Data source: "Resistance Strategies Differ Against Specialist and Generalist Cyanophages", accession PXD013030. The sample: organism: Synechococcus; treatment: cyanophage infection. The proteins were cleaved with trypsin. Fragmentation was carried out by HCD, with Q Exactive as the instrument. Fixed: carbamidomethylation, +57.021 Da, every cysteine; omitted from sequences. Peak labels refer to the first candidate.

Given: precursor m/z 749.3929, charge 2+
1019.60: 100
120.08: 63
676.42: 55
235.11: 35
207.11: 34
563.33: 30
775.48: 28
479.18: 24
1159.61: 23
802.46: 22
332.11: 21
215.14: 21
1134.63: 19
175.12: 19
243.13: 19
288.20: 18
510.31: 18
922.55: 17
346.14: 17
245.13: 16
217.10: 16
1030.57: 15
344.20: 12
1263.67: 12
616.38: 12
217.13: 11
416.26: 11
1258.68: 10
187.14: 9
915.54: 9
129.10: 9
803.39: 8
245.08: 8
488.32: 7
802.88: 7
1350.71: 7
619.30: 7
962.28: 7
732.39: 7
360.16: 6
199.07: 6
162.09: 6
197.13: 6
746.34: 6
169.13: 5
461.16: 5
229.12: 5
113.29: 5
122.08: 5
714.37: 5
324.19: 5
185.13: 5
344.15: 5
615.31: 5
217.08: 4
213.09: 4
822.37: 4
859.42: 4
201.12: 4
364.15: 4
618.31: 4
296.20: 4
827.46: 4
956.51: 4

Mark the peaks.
{"y1 +R": 175.12, "y2 +L": 288.20, "y3 +Q": 416.26, "y4 +F": 563.33, "y5 +L": 676.42, "y6 +V": 775.48, "y7 +F": 922.55, "y8 +P": 1019.60, "y8^2": 510.31, "y9 +D": 1134.63, "y10 +E": 1263.67, "y11 +S": 1350.71, "b2 +FS": 235.11, "b3 +E": 364.15, "b4 +D": 479.18, "b7 +PFV": 822.37, "b2-H2O": 217.10, "b3-H2O": 346.14, "b4-H2O": 461.16, "a2": 207.11, "int. SE-H2O": 199.07, "int. DP": 213.09, "int. SE": 217.08, "int. PF-CO": 217.13, "int. ED": 245.08, "int. PF": 245.13, "int. SED": 332.11, "int. PFV": 344.20, "int. DPF": 360.16, "Imm-F": 120.08}

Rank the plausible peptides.
FSEDPFVLFQLR (near certain, 99%)

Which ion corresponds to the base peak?
That peak, m/z 1019.60, is y8: the last 8 residues (PFVLFQLR), charge 1+.

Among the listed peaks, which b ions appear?
b2, b3, b4 and b7.